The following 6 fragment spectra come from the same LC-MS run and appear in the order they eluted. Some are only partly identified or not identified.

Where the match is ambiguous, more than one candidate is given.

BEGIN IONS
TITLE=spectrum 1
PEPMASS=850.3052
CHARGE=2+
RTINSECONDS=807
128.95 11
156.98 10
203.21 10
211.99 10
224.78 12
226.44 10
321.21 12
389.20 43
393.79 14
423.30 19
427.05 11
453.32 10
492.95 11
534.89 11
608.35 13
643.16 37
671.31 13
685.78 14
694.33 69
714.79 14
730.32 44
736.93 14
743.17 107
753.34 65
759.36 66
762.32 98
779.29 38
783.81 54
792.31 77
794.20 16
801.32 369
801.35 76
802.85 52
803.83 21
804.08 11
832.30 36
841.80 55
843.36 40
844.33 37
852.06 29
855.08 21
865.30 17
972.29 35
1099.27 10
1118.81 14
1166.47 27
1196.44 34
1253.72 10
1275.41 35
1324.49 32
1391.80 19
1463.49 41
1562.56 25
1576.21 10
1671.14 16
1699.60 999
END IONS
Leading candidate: HVTS[Phospho]NAS[Phospho]DSESSYR, probability 35%; or HVT[Phospho]SNAS[Phospho]DSESSYR, probability 25%; or HVT[Phospho]S[Phospho]NASDSESSYR, probability 15%; or other, probability 25%
Positional isomers that this scan does not fully resolve.
Observed mass: 1698.596 Da
Matched peaks (first sequence): 801.32 is prec-H3PO4²⁺ | 841.80 is prec-NH3²⁺ | 843.36 is y7 | 972.29 is b8 | 1275.41 is b11 | 1463.49 is y12 | 1562.56 is y13

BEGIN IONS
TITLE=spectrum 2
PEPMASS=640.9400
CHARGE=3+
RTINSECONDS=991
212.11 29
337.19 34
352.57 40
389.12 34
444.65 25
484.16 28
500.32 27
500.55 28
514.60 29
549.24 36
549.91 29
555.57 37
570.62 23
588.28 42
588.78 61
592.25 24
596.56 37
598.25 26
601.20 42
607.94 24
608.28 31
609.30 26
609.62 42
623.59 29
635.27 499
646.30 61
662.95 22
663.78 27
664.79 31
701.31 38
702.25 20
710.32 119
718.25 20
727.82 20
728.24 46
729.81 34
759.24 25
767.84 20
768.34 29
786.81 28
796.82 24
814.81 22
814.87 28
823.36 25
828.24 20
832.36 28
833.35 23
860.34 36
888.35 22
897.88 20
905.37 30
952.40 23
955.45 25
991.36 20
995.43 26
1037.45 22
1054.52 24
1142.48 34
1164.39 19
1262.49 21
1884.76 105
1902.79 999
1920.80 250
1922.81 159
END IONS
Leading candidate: QEEDEDY[Phospho]REFPQKK, probability 90%
Calculated monoisotopic mass: 1919.7939 Da; Precursor mass error: +2.2 ppm; Bonds covered: 5 of 13; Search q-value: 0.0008; Protein match: Zinc finger protein 512 (ZNF512, Q96ME7); Location: 107-120; Observed mass: 1919.798 Da
Matched peaks: 484.16 is b4-H2O | 500.32 is y4 | 588.28 is y8²⁺ | 588.78 is y8²⁺ 13C | 608.28 is prec-H3PO4³⁺ | 635.27 is prec-NH3³⁺ | 701.31 is y10-H2O²⁺ | 702.25 is b10-H2O²⁺ | 710.32 is y10²⁺ | 728.24 is b6-H2O | 767.84 is y11²⁺ | 768.34 is y11²⁺ 13C | 814.81 is b12-H2O²⁺ | 823.36 is y12-H2O²⁺ | 832.36 is y12²⁺ | 888.35 is y13-NH3²⁺ | 1920.80 is prec

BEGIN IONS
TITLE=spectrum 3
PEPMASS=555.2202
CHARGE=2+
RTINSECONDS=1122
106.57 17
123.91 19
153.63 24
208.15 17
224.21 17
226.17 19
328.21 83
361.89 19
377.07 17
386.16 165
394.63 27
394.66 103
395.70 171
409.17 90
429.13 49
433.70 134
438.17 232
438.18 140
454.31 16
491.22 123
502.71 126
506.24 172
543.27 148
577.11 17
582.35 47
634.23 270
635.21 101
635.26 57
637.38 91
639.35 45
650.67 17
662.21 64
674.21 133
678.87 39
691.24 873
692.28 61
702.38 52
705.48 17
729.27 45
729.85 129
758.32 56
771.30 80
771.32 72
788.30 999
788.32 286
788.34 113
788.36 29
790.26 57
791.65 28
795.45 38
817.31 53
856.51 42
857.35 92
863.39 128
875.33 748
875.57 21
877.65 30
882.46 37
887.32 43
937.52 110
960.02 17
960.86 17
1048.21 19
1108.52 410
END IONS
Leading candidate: SFSPGSY[Phospho]ER, probability 75%; or other, probability 25%
Observed mass: 1108.426 Da
Matched peaks: 438.17 is y7²⁺ | 506.24 is prec-H3PO4²⁺ | 634.23 is y4 | 674.21 is y5-NH3 | 691.24 is y5 | 788.30 is y6 | 875.33 is y7

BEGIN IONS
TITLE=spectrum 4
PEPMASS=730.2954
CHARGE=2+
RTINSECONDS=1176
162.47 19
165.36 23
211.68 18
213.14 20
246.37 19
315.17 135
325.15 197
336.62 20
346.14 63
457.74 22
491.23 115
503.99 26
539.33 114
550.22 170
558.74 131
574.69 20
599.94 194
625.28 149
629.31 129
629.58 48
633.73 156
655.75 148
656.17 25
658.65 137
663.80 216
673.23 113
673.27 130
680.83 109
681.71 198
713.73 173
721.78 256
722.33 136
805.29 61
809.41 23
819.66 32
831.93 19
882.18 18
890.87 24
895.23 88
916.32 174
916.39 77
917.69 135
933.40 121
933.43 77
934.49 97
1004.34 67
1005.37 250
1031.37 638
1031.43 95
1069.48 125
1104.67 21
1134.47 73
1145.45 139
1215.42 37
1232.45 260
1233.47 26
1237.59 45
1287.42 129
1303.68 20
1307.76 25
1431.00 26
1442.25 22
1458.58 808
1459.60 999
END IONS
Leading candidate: NLSNPEMTSGS[Phospho]DK, probability 50%; or NLSNPEMTS[Phospho]GSDK, probability 30%; or NLSNPEMT[Phospho]SGSDK, probability 15%
Positional isomers that this scan does not fully resolve.
Protein match: NF-kappa-B-repressing factor (NKRF, O15226); Location: 184-196; Observed mass: 1458.576 Da
Matched peaks (first sequence): 315.17 is b3 | 673.27 is y12²⁺ | 721.78 is prec-NH3²⁺ | 805.29 is y7 | 916.32 is y8-H2O | 933.40 is y9-H3PO4 | 1031.37 is y9 | 1031.43 is b10 | 1134.47 is y11-H3PO4 | 1215.42 is y11-NH3 | 1232.45 is y11

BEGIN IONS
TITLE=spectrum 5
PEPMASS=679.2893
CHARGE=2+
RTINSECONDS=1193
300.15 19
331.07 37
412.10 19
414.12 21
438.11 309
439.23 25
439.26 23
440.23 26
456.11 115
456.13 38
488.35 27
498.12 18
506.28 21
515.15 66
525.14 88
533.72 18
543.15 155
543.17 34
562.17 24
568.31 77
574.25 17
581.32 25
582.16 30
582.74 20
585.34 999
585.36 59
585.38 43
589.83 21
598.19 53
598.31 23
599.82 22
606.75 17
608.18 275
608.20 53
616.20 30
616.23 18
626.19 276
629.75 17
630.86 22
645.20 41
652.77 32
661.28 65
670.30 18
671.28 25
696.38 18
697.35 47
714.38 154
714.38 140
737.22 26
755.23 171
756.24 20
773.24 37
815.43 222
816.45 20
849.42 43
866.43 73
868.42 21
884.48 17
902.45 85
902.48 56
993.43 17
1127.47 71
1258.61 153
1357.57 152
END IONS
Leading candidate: [Gln->pyro-Glu]-QTY[Phospho]STEPNNLK, probability 90%
Calculated monoisotopic mass: 1356.5599 Da; Precursor mass error: +3.1 ppm; Bonds covered: 4 of 10; Protein match: Large ribosomal subunit protein eL28 (RPL28, P46779); Location: 23-33; Observed mass: 1356.564 Da
Matched peaks: 438.11 is b3-H2O | 456.11 is b3 | 515.15 is a4 | 525.14 is b4-H2O | 543.15 is b4 | 568.31 is y5-NH3 | 585.34 is y5 | 626.19 is b5-H2O | 696.38 is y6-H2O | 697.35 is y6-NH3 | 714.38 is y6 | 755.23 is b6-H2O | 773.24 is b6 | 815.43 is y7 | 902.45 is y8 | 1127.47 is y9-H2O | 1357.57 is prec

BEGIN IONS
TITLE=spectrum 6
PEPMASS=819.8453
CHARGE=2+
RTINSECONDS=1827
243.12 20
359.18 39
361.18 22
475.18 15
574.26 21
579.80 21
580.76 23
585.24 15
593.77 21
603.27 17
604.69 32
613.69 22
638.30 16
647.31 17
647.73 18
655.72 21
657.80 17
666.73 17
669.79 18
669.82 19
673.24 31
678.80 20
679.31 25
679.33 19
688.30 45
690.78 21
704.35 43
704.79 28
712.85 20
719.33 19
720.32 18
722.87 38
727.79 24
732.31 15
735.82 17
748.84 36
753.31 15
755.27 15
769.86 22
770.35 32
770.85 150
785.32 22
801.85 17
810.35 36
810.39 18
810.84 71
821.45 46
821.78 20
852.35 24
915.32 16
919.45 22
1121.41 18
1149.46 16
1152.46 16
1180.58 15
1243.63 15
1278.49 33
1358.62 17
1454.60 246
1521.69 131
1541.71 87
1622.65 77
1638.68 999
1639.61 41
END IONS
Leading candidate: SPTS[Phospho]PTS[Phospho]PHMPALR, probability 30%; or SPT[Phospho]SPTS[Phospho]PHMPALR, probability 20%; or other, probability 50%
Positional isomers that this scan does not fully resolve.
Observed mass: 1637.676 Da
Matched peaks (first sequence): 593.77 is y10²⁺ | 678.80 is y12-H3PO4²⁺ | 679.31 is y12-H3PO4²⁺ 13C | 727.79 is y12²⁺ | 770.85 is prec-H3PO4²⁺ | 810.84 is prec-H2O²⁺ | 821.45 is y7 | 1454.60 is y12 | 1638.68 is prec

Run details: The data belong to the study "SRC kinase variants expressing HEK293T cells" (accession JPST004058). This sample is of Homo sapiens origin. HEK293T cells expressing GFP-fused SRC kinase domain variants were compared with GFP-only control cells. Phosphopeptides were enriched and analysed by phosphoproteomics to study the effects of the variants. Sample conditions: strain: HEK293T; material: cell lysate; extract: TiO2 phosphopeptide enrichment. Peptides were generated by digestion with trypsin.